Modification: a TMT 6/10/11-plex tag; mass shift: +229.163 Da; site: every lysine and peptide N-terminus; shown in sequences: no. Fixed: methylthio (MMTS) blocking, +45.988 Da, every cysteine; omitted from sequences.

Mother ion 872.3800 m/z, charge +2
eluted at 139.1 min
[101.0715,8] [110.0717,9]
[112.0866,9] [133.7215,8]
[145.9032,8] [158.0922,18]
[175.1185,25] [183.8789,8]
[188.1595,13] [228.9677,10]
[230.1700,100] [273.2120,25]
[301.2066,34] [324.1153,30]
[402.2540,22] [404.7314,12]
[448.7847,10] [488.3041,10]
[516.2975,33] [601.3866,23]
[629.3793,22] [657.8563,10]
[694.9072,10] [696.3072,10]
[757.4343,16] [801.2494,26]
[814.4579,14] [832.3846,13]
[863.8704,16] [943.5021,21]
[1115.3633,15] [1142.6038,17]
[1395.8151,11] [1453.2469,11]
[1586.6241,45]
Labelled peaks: 175.12 y1, 324.12 y2, 801.25 y6, 1115.36 y9, 301.21 b1, 402.25 b2, 516.30 b3, 629.38 b4, 757.43 b5, 814.46 b6, 943.50 b7, 1142.60 b9, 158.09 y1-NH3, 273.21 a1, 488.30 a3, 601.39 a4, 863.87 precursor-NH3^2, 101.07 Q immonium, 112.09 R-NH3 immonium, 230.17 whole tag
Peptide: ATNLQGEAQCECR [almost certain, 99%]
Modifications: only the fixed ones
Elemental formula: C64[13C]4H115N20[15N]O24S4
Monoisotopic mass: 1742.7411 Da
Precursor error: +2.5 ppm
Share of listed intensity explained: 72%
Order not shown by the fragments: A8-Q9, C10-E11

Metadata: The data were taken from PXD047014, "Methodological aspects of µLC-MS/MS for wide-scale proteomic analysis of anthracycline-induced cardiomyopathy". The sample was prepared from Oryctolagus cuniculus. Sample details: strain: New Zealand White; material: left ventricular myocardium; tmt channels: daunorubicin-treated and saline control, 3 animals each. The protease here was trypsin. Fragment spectra were generated by HCD and measured on Q Exactive.